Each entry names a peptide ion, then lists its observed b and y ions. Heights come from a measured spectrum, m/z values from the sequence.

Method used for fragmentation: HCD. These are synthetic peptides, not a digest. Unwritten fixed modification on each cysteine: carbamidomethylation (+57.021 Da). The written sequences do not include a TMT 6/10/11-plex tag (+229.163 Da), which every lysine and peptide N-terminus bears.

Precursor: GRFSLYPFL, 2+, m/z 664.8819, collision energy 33
132.102 40 y1
279.170 300 y2
339.200 70 b4^2+
376.223 989 y3
395.742 160 b5^2+
443.293 40 b2
477.274 819 b6^2+
525.800 999 b7^2+
539.286 110 y4
599.335 709 b8^2+
677.393 30 b4
790.477 160 b5
953.541 589 b6
1197.662 30 b8

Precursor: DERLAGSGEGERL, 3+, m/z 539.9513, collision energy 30
345.197 749 b1
572.793 500 b9^2+
637.328 999 y12^2+
665.825 250 b11^2+

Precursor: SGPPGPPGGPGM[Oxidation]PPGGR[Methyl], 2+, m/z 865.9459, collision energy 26
189.135 160 y1
317.202 350 b1
374.224 490 b2
471.276 290 b3
497.283 829 y5
553.774 80 y12^2+
625.351 659 b5
679.338 999 y15^2+
707.848 659 y16^2+
722.403 160 b6
798.393 190 y8
876.478 170 b8
933.499 220 b9
1009.488 140 y11
1087.573 100 b11
1106.541 450 y12
1234.609 899 b12
1260.615 220 y14
1357.668 150 y15
1414.690 140 y16

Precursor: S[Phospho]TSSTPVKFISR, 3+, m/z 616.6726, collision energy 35
175.119 879 y1
262.151 210 y2
375.235 70 y3
397.169 340 b1
440.284 40 y5^2+
522.303 240 y4
538.345 999 y7^2+
588.869 290 y8^2+
632.385 270 y9^2+
663.857 230 b8^2+
675.901 320 y10^2+
726.425 490 y11^2+
837.449 90 b11^2+
879.561 70 y5
1075.682 160 y7